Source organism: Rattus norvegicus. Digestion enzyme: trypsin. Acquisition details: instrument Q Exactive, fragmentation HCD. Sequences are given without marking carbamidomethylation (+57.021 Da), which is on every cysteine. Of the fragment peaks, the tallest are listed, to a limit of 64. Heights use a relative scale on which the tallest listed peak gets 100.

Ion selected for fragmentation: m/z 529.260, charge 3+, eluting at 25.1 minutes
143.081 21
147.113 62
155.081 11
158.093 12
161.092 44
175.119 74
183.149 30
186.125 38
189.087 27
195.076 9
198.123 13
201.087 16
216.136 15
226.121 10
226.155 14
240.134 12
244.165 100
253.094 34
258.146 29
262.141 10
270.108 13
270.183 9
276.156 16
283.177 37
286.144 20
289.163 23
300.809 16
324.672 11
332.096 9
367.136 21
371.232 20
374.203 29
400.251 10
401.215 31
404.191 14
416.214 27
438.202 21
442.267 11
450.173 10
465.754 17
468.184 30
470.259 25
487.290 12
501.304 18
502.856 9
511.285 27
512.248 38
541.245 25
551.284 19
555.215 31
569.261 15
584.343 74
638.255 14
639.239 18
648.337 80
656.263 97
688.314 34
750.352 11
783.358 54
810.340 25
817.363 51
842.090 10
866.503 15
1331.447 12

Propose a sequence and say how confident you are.
TSTNHDPGKPLSGM(ox)K, confident, 99%

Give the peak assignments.
y1 147.113; y4 438.202; y5 551.284; y6 648.337; y6^2 324.672; y9^2 465.754; b2 189.087; b6 656.263; b8 810.340; y4-CH4SO 374.203; y5-CH4SO 487.290; y6-CH4SO 584.343; y9-CH4SO 866.503; b6-H2O 638.255; b6-NH3 639.239; a2 161.092; a3 262.141; int(LSG-H2O) 240.134; int(LSG) 258.146; int(DPG) 270.108; int(PGK) 283.177; int(NHD) 367.136; int(TNHD) 468.184
Apparently also in the isolation window: LKEFHDGGR, 2+, precursor 529.77. Ions: y1 175.119; y3 289.163; b3 371.232; y4 404.191; y5 541.245; y6 688.314; y7 817.363